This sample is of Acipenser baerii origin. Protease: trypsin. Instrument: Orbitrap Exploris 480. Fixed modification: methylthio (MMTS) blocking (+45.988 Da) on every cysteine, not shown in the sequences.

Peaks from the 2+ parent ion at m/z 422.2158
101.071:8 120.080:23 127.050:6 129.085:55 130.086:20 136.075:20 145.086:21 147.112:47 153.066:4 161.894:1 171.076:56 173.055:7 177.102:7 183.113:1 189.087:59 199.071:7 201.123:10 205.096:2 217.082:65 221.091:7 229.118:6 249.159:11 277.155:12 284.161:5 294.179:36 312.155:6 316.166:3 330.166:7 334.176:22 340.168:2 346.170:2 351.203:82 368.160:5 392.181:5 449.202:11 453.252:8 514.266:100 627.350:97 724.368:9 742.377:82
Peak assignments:
514.27: y4
627.35: y5
742.38: y6
351.20: y3
217.08: b2
189.09: a2
147.11: y1
294.18: y2
120.08: Imm-F
334.18: y3-NH3
136.08: Imm-Y
130.09: y1-NH3
277.16: y2-NH3
449.20: int(DLYG)
201.12: int(DL-CO)
724.37: y6-H2O
177.10: int(GF-CO)
199.07: b2-H2O
221.09: int(YG)
330.17: b3
312.16: b3-H2O
229.12: int(DL)
392.18: int(DLY)
368.16: int(YGF)
205.10: int(GF)
First choice: TDLYGFK - high
Chemical formula: C40H58N8O12 | Precursor error: -0.4 ppm | Explained intensity: 80% | Cleavages seen: 6 of 6 | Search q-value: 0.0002 | Measured neutral mass: 842.417 Da | Residues the ladder does not order: none